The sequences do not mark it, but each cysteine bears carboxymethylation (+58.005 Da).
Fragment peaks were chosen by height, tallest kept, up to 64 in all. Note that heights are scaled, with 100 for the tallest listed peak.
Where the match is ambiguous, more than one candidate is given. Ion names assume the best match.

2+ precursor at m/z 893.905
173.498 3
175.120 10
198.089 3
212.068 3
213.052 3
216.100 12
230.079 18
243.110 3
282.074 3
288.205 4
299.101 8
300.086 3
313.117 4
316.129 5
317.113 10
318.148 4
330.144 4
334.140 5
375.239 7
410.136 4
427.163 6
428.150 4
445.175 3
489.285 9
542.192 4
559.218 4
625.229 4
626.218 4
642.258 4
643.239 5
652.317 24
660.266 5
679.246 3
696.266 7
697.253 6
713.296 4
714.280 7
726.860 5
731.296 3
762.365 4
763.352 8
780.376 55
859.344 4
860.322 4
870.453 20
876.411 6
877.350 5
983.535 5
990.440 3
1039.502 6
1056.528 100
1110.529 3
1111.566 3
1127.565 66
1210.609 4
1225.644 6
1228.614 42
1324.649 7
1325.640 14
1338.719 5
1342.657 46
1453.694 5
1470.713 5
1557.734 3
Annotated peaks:
175.120	y1
288.205	y2
375.239	y3
489.285	y4
652.317	y5
780.376	y6
1056.528	y8
1127.565	y9
1228.614	y10
1342.657	y11
1470.713	y12
230.079	b2
317.113	b3
445.175	b4
559.218	b5
660.266	b6
762.365	y6-18
763.352	y6-17
1039.502	y8-17
1110.529	y9-17
1210.609	y10-18
1324.649	y11-18
1325.640	y11-17
1453.694	y12-17
726.860	y12-18^2+
212.068	b2-18
213.052	b2-17
299.101	b3-18
300.086	b3-17
427.163	b4-18
428.150	b4-17
542.192	b5-17
642.258	b6-18
643.239	b6-17
713.296	b7-18
714.280	b7-17
877.350	b8-17
198.089	internal SQ-18
216.100	internal SQ
243.110	internal QN
330.144	internal NSQ
Interpretation: DNSQNTAYLQM[Dioxidation]NSLR, 0.90
Modifications: dioxidation on M11
Molecular formula: C71H115N23O29S
Stretches of unproven order: D1-N2, Y8-L9

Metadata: This sample is of Sus scrofa origin. Sample conditions: material: small intestinal submucosa; treatment: decellularized (commercial). Enzyme used for proteolysis: trypsin. The experiment used Orbitrap Fusion as its mass spectrometer.